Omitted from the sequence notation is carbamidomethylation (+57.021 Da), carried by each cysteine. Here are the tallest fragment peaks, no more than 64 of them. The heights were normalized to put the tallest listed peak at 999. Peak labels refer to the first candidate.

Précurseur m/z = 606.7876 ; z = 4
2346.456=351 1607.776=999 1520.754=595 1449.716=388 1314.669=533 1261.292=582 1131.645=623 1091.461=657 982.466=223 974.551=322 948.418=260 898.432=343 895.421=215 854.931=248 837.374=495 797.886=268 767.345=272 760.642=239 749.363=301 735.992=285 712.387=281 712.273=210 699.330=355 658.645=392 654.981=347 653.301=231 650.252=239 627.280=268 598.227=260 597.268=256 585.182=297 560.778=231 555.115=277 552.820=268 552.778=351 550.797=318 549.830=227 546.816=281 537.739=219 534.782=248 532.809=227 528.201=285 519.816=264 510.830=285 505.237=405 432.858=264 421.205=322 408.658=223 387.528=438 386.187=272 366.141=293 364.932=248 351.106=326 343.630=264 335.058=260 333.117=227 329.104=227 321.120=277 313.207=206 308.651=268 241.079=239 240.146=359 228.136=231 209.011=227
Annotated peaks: 1449.716 (y13) | 1520.754 (y14) | 1607.776 (y15) | 898.432 (y17²⁺) | 653.301 (b13²⁺)
Match: SIEDSPTSSADSKPKESVSSEEK (speculative, 35%); or another sequence or form (fair, 65%)
Neutral mass: 2423.121 Da

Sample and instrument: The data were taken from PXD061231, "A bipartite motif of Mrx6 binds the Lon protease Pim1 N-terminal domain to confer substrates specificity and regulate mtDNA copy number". The sample was sourced from Saccharomyces cerevisiae. Experimental condition: material: mitochondria. Protein digestion was performed with trypsin. Acquisition instrument: impact II. Where isotope peaks gave a fragment's charge, it was converted to its singly charged m/z.